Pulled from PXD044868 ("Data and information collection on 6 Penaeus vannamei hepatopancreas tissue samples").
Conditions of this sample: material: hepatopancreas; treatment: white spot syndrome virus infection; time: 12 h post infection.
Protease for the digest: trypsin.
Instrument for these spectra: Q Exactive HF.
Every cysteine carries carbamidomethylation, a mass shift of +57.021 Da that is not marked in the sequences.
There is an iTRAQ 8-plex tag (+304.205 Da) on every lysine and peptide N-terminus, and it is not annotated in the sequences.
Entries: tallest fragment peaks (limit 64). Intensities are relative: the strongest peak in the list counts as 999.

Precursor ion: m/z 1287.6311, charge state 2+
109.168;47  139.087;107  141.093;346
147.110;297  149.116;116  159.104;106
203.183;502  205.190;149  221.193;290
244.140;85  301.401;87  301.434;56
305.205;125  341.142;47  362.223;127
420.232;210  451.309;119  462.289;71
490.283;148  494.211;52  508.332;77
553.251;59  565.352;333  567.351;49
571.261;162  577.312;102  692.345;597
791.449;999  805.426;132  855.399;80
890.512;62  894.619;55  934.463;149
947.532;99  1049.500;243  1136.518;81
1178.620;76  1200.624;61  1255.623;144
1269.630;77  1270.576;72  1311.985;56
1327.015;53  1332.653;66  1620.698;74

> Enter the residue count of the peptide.
The peptide is 19 residues long.

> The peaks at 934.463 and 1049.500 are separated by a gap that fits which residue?
Gap: 115.037 | Match: aspartate (D) | Residue mass: 115.027

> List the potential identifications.
#1 GQSDIEDSM[+15.9949]ICAGVPEGGK: 99%

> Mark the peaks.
{"int PEGG": 341.142, "b1": 362.223, "y1": 451.309, "a2": 462.289, "b2": 490.283, "y2": 508.332, "y3": 565.352, "b3": 577.312, "b4": 692.345, "y5": 791.449, "b5": 805.426, "y6": 890.512, "b6": 934.463, "y7": 947.532, "b7": 1049.500, "b8": 1136.518, "precursor-CH4SO^2": 1255.623}

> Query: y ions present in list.
y1, y2, y3, y5, y6 and y7.

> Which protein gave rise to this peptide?
Trypsin (C7M84_012957, A0A3R7M720), residues 194 to 212; it is shared, with other genes numbering 9.

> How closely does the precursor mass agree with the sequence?
Theory gives m/z 1287.6354; the error is then -3.4 ppm.